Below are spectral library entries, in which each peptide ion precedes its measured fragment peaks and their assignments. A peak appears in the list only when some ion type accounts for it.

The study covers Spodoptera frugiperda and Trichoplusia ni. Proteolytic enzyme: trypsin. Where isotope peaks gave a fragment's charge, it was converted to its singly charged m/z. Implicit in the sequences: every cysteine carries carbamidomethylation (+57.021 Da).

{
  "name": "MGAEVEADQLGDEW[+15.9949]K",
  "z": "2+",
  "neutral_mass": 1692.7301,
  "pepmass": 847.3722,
  "mz": [129.066,129.102,130.087,147.113,161.074,173.092,189.069,201.087,201.123,211.108,229.118,244.093,258.109,260.107,300.155,315.129,331.176,349.187,361.154,371.138,389.149,415.184,460.221,478.230,488.220,539.244,593.256,599.252,617.262,650.277,763.361,874.394,891.417,1006.448,1077.484,1188.517,1206.529,1305.601],
  "relInt": [22,19,10,23,6,7,64,32,15,7,16,13,39,72,12,12,100,19,15,10,43,8,37,13,8,7,12,7,8,46,24,21,10,20,29,12,32,14],
  "assignment": ["int GA","y1-H2O","y1-NH3","y1","a2","int AE-CO","b2","int AE","int EV-CO","int EV-H2O","int EV","int DQ","int GAE","b3","int AEV","int ADQ","y2-H2O","y2","a4","b4-H2O","b4","int VEAD","y3-H2O","y3","b5","y9++","y4","b6-H2O","b6","y5","y6","y7-NH3","y7","y8","y9","y10-H2O","y10","y11"]
}
Est. probability: 90%

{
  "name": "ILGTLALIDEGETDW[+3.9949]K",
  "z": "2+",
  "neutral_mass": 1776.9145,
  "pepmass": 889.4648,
  "mz": [129.102,130.086,147.113,159.076,185.128,199.180,215.139,217.082,227.175,254.150,272.160,284.197,286.176,298.213,319.176,337.187,343.198,357.249,367.234,385.244,407.155,452.214,480.316,541.374,551.355,553.261,569.366,664.440,682.307,739.325,850.356,868.367,965.375,983.393,1096.478,1209.563,1280.600,1393.681],
  "relInt": [17,13,25,10,18,100,10,11,61,64,38,18,11,21,22,71,34,19,46,28,11,22,9,9,37,47,19,10,10,54,19,47,11,76,66,51,55,18],
  "assignment": ["y1-H2O","y1-NH3","y1","int GT","int LA","a2","int TL","int TD","b2","int LGT-H2O","int LGT","b3","int TLA","int LAL","y2-H2O","y2","int GTLA","a4","b4-H2O","b4","int TDW[+3.9949]","y3","b5-H2O","a6","b6-H2O","y4","b6","b7-H2O","y5","y6","y7-H2O","y7","y8-H2O","y8","y9","y10","y11","y12"]
}
Est. probability: 90%

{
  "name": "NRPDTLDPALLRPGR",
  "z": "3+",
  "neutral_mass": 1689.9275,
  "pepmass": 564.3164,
  "mz": [112.087,141.102,158.093,169.097,175.119,213.087,254.125,271.151,282.181,312.165,314.134,329.193,468.268,483.231,542.246,551.367,581.352,584.279,598.378,694.437,697.361,710.899,711.463,765.474,782.498,795.363,812.389,862.528,879.553,980.480,1208.714,1690.938],
  "relInt": [2,4,1,5,7,2,8,6,2,1,1,6,2,7,3,1,4,3,2,5,2,3,1,3,2,3,30,7,100,2,4,26],
  "assignment": ["immonium R-NH3","int PA-CO","y1-NH3","int PA","y1","int PD","b2-NH3","b2","int PAL","y3-NH3","int PDT","y3","y4-NH3","b4","int PDTLD","int PALLR","y5-NH3","b5","y5","y6-NH3","b6","y13++","y6","y7-NH3","y7","b7-NH3","b7","y8-NH3","y8","b9","y11","p"]
}
Est. probability: 99%